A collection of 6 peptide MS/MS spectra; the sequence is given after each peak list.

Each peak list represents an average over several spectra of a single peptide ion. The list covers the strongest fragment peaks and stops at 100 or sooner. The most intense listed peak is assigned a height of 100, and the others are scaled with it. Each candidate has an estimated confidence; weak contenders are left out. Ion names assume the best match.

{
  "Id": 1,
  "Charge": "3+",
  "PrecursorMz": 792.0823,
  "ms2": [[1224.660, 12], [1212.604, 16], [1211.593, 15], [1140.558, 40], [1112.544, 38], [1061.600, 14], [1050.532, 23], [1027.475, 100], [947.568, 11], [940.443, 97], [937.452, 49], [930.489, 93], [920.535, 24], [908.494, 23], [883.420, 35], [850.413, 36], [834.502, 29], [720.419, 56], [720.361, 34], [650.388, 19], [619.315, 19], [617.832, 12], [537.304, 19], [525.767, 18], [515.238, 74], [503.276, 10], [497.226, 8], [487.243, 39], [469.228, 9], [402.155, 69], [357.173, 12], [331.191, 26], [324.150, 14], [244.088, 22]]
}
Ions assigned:
y6 619.32
y7 +T 720.36
y8 +Y 883.42
y9 +G 940.44
y10 +S 1027.48
y11 +I 1140.56
y12 +A 1211.59
y18++ 930.49
b4 402.16
b5 +I 515.24
b9 937.45
b10 +I 1050.53
b5-H2O 497.23
a5 487.24
internal QD 244.09
internal PPE 324.15
internal QDI 357.17
y12 iso1 1212.60
Matches: {"SAQDIPPEVILAISGYTNMAGVK": 0.99}
Backbone bonds with an ion: 11 of 22
Protein: 4-hydroxy-tetrahydrodipicolinate synthase, chloroplastic (P26259)

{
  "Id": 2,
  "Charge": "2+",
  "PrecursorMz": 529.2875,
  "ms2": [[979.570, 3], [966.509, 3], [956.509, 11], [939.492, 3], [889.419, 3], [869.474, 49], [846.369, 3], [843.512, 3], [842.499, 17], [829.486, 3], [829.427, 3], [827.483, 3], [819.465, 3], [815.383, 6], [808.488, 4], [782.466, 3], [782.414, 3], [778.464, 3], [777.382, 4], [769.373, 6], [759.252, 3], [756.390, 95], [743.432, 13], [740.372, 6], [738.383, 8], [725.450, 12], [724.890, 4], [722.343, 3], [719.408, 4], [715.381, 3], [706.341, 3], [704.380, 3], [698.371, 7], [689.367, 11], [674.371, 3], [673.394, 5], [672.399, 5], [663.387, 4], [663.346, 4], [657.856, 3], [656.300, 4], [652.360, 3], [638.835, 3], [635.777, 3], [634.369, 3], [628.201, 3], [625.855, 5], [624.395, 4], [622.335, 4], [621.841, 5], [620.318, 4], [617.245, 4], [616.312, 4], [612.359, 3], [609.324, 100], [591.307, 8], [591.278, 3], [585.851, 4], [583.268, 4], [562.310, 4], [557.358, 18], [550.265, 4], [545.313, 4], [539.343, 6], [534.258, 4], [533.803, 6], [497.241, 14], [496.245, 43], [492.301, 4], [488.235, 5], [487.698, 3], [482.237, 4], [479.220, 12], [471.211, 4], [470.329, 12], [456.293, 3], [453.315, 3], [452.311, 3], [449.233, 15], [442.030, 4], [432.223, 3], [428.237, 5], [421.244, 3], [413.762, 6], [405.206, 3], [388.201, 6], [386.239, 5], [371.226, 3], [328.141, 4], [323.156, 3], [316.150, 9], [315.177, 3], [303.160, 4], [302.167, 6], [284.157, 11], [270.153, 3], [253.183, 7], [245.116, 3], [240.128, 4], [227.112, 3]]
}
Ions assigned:
y4 496.25
y5 +L 609.32
y6 +F 756.39
y7 +L 869.47
y8 +S 956.51
b3 +TSL 302.17
b4 +F 449.23
b5 +L 562.31
y2-NH3 245.12
y3-H2O 315.18
y4-NH3 479.22
y5-H2O 591.31
y6-H2O 738.38
y8-NH3 939.49
b3-H2O 284.16
a4 421.24
y4 iso1 497.24
Matches: {"TSLFLYASR": 0.99}
Backbone bonds with an ion: 5 of 8

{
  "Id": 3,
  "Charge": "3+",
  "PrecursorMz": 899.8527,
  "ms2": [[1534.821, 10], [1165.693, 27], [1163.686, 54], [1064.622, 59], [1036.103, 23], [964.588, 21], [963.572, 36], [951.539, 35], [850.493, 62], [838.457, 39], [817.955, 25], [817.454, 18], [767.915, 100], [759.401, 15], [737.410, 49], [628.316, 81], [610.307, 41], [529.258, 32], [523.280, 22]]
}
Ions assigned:
y4 523.28
y6 +TI 737.41
y7 +I 850.49
y8 +L 963.57
y14 1534.82
y14++ 767.92
y15++ +V 817.45
b6 529.26
b7 +V 628.32
b9 +PI 838.46
b10 +I 951.54
b11 +L 1064.62
b12 +V 1163.69
y14-NH3++ 759.40
b7-H2O 610.31
y15++ iso1 817.96
y8 iso1 964.59
Matches: {"SLGDGVVPIILVPSASQTLITIYNVK": 0.90}
Backbone bonds with an ion: 10 of 25

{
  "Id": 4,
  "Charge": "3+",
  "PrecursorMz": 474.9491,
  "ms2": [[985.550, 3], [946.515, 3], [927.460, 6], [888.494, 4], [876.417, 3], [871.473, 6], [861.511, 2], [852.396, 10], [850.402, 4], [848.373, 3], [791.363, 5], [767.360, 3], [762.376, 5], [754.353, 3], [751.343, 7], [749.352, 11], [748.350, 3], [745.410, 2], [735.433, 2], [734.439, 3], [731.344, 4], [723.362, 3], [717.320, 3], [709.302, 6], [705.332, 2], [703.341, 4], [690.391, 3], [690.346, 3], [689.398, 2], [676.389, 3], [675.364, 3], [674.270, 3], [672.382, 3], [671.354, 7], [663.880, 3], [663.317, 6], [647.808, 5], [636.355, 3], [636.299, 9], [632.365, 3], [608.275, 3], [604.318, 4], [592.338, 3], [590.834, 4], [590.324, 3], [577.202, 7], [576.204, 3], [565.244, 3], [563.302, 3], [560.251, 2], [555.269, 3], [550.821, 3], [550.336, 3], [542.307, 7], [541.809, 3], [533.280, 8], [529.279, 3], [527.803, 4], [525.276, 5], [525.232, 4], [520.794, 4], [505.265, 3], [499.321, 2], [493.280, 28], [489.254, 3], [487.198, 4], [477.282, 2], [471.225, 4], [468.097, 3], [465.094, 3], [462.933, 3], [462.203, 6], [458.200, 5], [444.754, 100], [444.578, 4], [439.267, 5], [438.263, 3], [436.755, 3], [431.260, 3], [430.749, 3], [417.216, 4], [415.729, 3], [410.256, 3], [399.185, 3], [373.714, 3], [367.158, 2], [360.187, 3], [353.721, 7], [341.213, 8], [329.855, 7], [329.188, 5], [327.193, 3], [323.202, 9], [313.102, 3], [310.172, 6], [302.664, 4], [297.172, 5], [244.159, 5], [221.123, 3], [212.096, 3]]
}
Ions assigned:
y2 +PK 244.16
y3 +P 341.21
y4 +P 438.26
y6 +GP 592.34
y7 +P 689.40
b3 +RPR 410.26
b6 +PNI 734.44
b8 +PG 888.49
b8++ 444.75
b9 +P 985.55
b9++ 493.28
b10++ +P 541.81
b11++ +P 590.32
y3-H2O 323.20
y7-NH3 672.38
b5-NH3 604.32
b5-NH3++ 302.66
b8-NH3 871.47
b10-NH3++ 533.28
b11++ iso1 590.83
b6 iso1 735.43
Matches: {"RPRPNIPGPPPPK": 0.99}
Backbone bonds with an ion: 7 of 12

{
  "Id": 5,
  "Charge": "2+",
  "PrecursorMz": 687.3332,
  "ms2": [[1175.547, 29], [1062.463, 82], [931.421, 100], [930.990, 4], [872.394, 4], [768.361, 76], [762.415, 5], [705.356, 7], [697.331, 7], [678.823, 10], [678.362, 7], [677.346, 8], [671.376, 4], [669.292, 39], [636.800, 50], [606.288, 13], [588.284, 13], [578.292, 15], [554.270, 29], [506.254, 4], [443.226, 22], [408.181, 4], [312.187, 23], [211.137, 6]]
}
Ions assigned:
y4 554.27
y5 +D 669.29
y6 +V 768.36
y7 +Y 931.42
y8 +M 1062.46
y9 +I 1175.55
y10++ +P 636.80
b3 +TPI 312.19
b4 +M 443.23
b5 +Y 606.29
b6 +V 705.36
a5 578.29
Matches: {"TPIMYVDFTMR": 0.99}
Backbone bonds with an ion: 7 of 10

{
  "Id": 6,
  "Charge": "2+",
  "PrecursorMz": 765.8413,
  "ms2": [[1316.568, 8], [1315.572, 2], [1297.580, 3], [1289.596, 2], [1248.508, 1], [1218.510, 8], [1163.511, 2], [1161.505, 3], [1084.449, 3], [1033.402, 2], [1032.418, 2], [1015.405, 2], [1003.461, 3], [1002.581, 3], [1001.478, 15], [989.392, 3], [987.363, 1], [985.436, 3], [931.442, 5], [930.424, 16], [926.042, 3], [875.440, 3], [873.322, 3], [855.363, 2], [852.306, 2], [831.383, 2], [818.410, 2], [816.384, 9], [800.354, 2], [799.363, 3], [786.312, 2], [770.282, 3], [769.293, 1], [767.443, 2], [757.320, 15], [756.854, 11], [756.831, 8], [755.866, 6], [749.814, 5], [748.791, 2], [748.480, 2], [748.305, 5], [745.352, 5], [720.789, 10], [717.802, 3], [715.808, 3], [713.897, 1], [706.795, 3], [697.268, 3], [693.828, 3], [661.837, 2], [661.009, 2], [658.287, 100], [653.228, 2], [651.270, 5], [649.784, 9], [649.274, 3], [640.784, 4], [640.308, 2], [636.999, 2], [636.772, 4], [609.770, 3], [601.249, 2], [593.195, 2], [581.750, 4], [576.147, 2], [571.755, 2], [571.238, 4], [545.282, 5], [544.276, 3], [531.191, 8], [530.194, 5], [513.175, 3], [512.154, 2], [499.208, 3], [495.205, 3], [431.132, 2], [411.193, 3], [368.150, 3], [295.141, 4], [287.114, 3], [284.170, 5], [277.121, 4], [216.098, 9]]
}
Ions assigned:
y2 +HK 284.17
y4 +PY 544.28
y6 +SN 745.35
y7 +A 816.38
y8 +N 930.42
y9 +A 1001.48
y10 +C[+57.0215] 1161.51
y11 +G 1218.51
y11++ 609.77
y12 +P 1315.57
y12++ 658.29
b2 +TN 216.10
b5 +PGC[+57.0215] 530.19
b6 +A 601.25
b8 +NA 786.31
b9 +S 873.32
b10 +N 987.36
b11 +P 1084.45
y7-NH3 799.36
y12-H2O 1297.58
y12-H2O++ 649.27
y12-NH3++ 649.78
y13-NH3++ 706.80
b3-H2O 295.14
b5-NH3 513.18
b7-H2O 697.27
b8-NH3 769.29
b9-H2O 855.36
parent-H2O++ 756.83
parent-NH3++ 757.32
y7-NH3 iso1 800.35
y8 iso1 931.44
Matches: {"TNPGC[+57.0215]ANASNPYHK": 0.99}
Backbone bonds with an ion: 11 of 13

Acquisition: Species: Zea mays. Fragmented by CID.